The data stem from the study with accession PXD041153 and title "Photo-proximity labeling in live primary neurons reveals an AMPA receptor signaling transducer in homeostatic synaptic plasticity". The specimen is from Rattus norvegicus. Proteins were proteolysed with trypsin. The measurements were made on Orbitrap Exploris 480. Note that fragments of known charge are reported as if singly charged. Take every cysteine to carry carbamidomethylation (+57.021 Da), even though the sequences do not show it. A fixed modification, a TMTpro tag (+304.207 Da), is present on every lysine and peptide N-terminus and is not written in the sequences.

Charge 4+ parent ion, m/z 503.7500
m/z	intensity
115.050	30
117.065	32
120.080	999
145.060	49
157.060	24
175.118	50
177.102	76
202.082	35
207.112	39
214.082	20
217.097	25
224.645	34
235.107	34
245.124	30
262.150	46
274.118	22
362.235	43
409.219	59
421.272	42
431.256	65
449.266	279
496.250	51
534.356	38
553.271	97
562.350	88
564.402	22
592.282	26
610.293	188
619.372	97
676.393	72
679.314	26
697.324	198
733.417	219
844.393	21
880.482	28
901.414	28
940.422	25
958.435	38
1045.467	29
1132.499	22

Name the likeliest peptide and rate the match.
* GSLGGGFSSGGFSGGSFSR (firm)

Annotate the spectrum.
115.050 [internal-GG]; 117.065 [internal-SG-CO]; 120.080 [imm(F)]; 145.060 [internal-SG]; 175.118 [y1]; 202.082 [internal-SGG]; 207.112 [internal-FS-CO]; 217.097 [internal-FS-H2O]; 235.107 [internal-FS]; 245.124 [y2-NH3]; 262.150 [y2]; 362.235 [b1]; 409.219 [y3]; 421.272 [a2]; 431.256 [b2-H2O]; 449.266 [b2]; 496.250 [y4]; 534.356 [a3]; 553.271 [y5]; 562.350 [b3]; 592.282 [y6-H2O]; 610.293 [y6]; 619.372 [b4]; 676.393 [b5]; 679.314 [y7-H2O]; 697.324 [y7]; 733.417 [b6]; 844.393 [y8]; 880.482 [b7]; 901.414 [y9]; 940.422 [y10-H2O]; 958.435 [y10]; 1045.467 [y11]; 1132.499 [y12]

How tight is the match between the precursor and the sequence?
The deviation from the calculated m/z of 503.7503 is -0.6 ppm.

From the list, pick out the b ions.
b1, b2, b3, b4, b5, b6 and b7.